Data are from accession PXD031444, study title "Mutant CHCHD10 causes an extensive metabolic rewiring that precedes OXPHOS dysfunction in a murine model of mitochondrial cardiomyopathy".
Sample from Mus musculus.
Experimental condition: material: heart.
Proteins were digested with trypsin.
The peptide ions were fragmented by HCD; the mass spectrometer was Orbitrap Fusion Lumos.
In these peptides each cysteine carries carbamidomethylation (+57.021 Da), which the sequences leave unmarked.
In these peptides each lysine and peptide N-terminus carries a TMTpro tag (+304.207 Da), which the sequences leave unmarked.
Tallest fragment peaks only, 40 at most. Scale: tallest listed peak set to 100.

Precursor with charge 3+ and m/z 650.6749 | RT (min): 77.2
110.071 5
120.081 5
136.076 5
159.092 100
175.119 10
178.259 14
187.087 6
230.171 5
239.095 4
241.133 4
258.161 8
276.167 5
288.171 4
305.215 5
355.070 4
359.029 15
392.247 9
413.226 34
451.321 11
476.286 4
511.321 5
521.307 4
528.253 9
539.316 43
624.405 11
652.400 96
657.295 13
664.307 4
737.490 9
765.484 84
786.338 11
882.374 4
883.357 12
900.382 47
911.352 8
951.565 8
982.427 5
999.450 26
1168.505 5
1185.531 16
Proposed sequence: SFLIWVNEEDHTR
Conf.: 99%
PTMs: only the fixed ones; Formula: C82[13C]7H133N21[15N]2O26; Share of listed intensity explained: 86%; Cleavages seen: 12 of 12; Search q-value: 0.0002; Protein: Creatine kinase U-type, mitochondrial (Ckmt1, P30275); Residues: 258-270; Protein's organism: Mus musculus; Observed mass: 1949.003 Da; Order not fixed by the main ion series: none
Assigned peaks: {"Imm-H": 110.071, "Imm-F": 120.081, "Imm-W": 159.092, "y1": 175.119, "y2": 276.167, "whole tag": 305.215, "b1": 392.247, "y3": 413.226, "a2": 511.321, "b2-H2O": 521.307, "y4": 528.253, "b2": 539.316, "a3": 624.405, "b3": 652.400, "y5": 657.295, "a4": 737.490, "b4": 765.484, "y6": 786.338, "y7-H2O": 882.374, "y7-NH3": 883.357, "y7": 900.382, "b5": 951.565, "y8-NH3": 982.427, "y8": 999.450, "y9-NH3": 1168.505, "y9": 1185.531}